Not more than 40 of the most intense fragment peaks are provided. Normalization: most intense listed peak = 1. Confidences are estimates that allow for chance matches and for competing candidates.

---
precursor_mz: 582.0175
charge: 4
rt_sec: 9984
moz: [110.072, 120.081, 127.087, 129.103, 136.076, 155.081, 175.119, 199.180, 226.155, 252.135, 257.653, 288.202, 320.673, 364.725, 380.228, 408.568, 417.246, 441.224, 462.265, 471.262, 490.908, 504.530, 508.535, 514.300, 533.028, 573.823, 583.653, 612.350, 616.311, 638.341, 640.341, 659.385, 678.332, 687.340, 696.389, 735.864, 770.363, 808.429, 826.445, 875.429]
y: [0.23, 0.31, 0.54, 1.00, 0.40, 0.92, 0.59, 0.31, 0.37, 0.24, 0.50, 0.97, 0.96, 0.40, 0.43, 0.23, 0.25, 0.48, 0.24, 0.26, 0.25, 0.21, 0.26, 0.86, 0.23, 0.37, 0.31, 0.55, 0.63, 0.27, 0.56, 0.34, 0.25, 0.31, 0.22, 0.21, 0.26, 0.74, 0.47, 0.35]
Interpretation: KPGPPLS[+79.9663]PEIRS[+79.9663]PAGS[+79.9663]PELR, 90%
Precursor error: +1.7 ppm
Intensity explained: 51%
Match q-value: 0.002
From protein: Chromosome alignment-maintaining phosphoprotein 1 (CHAMP1, Q96JM3)
Location: 421-440
Measured neutral mass: 2324.041 Da
Order not shown by the fragments: K1-P2, G3-P4, P5-S16
Identified fragments: 288.202 -> y2; 320.673 -> y6-H3PO4^2+; 155.081 -> internal PG; 514.300 -> y4; 808.429 -> y8-H3PO4; 175.119 -> y1; 640.341 -> y6-H3PO4; 127.087 -> internal PG-CO; 257.653 -> y4^2+; 380.228 -> b4; 226.155 -> b2; 659.385 -> b7-H3PO4; 687.340 -> y12-H3PO4^2+; 417.246 -> y3; 252.135 -> internal PGP; 735.864 -> y13-H3PO4^2+

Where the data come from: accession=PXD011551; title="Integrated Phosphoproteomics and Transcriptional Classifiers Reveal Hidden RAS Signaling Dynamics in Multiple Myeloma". Organism: Homo sapiens. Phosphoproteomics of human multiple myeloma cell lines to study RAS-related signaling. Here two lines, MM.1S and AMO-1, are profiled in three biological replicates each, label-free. Sample details: health: multiple myeloma; strain: AMO-1; extract: phosphopeptide enrichment (Fe3+-IMAC). Enzyme used for proteolysis: trypsin. The spectra come from Q Exactive Plus, and fragmentation was by HCD.